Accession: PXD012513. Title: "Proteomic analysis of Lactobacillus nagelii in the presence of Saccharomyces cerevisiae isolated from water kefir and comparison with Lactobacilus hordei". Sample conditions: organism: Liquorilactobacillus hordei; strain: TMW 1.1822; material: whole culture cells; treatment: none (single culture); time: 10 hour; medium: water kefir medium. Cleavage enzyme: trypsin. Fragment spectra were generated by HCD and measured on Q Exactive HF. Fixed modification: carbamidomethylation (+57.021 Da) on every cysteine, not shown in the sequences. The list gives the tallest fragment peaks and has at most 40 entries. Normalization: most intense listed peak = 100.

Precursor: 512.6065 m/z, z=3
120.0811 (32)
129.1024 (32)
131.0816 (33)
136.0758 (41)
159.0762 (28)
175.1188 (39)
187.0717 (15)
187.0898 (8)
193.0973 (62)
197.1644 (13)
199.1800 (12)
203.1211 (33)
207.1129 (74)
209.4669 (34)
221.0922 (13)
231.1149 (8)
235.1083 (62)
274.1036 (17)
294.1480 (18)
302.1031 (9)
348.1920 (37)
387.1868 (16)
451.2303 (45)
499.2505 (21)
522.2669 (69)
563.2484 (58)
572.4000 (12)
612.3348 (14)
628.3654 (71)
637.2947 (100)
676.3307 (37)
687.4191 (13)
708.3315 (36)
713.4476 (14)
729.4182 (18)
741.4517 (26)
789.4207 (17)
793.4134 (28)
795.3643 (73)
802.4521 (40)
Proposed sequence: KILSEGISADAFER [confident]
Modified residues: none; Calculated monoisotopic mass: 1534.7991 Da; Precursor mass error: -0.9 ppm; Intensity explained: 39%; Species: Liquorilactobacillus hordei; Measured neutral mass: 1534.798 Da
Assignments:
175.12	y1 +R
451.23	y3 +FE
522.27	y4 +A
637.29	y5 +D
708.33	y6 +A
795.36	y7 +S
628.37	b6
741.45	b7 +I
274.10	internal-SEG
387.19	internal-LSEG
120.08	imm F
Probable co-eluting peptide: SFLLGPDM[Oxidation]K/2 at m/z 512.26, with b2 235.11, y2 294.15, b3 348.19, y5 563.25, y6 676.33, y7 789.42